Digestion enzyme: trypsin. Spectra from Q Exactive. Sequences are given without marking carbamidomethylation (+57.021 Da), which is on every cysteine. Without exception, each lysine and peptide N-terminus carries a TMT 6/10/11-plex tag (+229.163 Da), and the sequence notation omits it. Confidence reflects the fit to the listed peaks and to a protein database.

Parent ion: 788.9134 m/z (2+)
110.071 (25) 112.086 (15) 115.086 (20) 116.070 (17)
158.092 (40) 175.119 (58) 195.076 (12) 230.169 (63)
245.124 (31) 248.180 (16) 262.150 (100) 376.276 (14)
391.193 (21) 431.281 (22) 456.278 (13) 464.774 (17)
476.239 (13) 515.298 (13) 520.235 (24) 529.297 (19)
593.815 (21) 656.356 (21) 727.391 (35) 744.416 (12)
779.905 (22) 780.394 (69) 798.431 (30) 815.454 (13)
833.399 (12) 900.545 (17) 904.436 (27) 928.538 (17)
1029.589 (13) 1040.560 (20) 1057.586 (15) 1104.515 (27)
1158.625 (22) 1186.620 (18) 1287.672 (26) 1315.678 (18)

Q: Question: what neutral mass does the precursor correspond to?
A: Computed: 1575.812 Da. Method: (m/z − 1.00728) × 2.

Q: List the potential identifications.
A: SRAEAALEEESR (0.99)

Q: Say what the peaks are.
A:
112.09: immonium R-NH3
158.09: y1-NH3
175.12: y1
230.17: tag ion
245.12: y2-NH3
262.15: y2
391.19: y3
456.28: b2-NH3
464.77: b7²⁺
520.24: y4
529.30: b8²⁺
593.82: b9²⁺
656.36: b4-NH3
727.39: b5-NH3
744.42: b5
779.91: precursor-H2O²⁺
780.39: precursor-NH3²⁺
798.43: b6-NH3
815.45: b6
833.40: y7
900.55: a7
904.44: y8
928.54: b7
1029.59: a8
1040.56: b8-NH3
1057.59: b8
1104.52: y10
1158.63: a9
1186.62: b9
1287.67: a10
1315.68: b10

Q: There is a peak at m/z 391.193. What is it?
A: The identity of the m/z 391.193 peak is y3: the last 3 residues (ESR), charge 1+.

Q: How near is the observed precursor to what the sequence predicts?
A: +4.2 ppm, based on a calculated m/z of 788.9101.